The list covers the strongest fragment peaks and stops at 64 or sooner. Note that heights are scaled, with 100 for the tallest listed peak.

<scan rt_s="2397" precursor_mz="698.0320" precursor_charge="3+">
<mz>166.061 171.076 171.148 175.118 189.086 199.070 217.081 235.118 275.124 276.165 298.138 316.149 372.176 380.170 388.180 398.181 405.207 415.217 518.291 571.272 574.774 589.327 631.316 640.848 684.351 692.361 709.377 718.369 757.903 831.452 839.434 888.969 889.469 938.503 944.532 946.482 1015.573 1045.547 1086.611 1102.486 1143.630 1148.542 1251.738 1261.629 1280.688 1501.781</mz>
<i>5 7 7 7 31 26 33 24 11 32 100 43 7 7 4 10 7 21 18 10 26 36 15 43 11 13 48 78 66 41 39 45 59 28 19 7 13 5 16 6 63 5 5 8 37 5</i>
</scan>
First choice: DTVVYPHHGAALIEAIETR [99%]
Modified residues: none
Theoretical neutral mass: 2091.0749 Da
Precursor error: -0.3 ppm
Protein: RNA polymerase-binding transcription factor CarD (carD, A0R561)
Precursor neutral mass: 2091.074 Da
Termini: one end was not made by the enzyme
Order taken from the database: D1-T2
Peak assignments: 175.118 y1 | 189.086 a2 | 199.070 b2-H2O | 217.081 b2 | 235.118 PH internal | 275.124 HH internal | 276.165 y2 | 298.138 b3-H2O | 316.149 b3 | 372.176 PHH internal | 388.180 y3-NH3 | 398.181 YPH internal | 405.207 y3 | 415.217 b4 | 518.291 y4 | 571.272 PHHGAA internal | 574.774 b11++ | 589.327 y5 | 631.316 b12++ | 640.848 y12++ | 709.377 y13++ | 718.369 y6 | 757.903 y14++ | 831.452 y7 | 839.434 y15++ | 888.969 y16++ | 889.469 y16++ 13C | 938.503 y17++ | 944.532 y8 | 1015.573 y9 | 1086.611 y10 | 1143.630 y11 | 1148.542 b11 | 1261.629 b12 | 1280.688 y12

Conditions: Sample from Mycolicibacterium smegmatis. Sample details: material: cells; genotype: CarD-FLAG; treatment: anhydrotetracycline induction; dose: 1 ng/mL anhydrotetracycline; time: stationary phase (24 h); medium: Middlebrook 7H9 with 0.2% glycerol and 0.05% Tween 80; extract: anti-FLAG immunoprecipitation eluate. Enzyme: trypsin. Peptides were fragmented with HCD and the spectra were recorded on Orbitrap Fusion Lumos.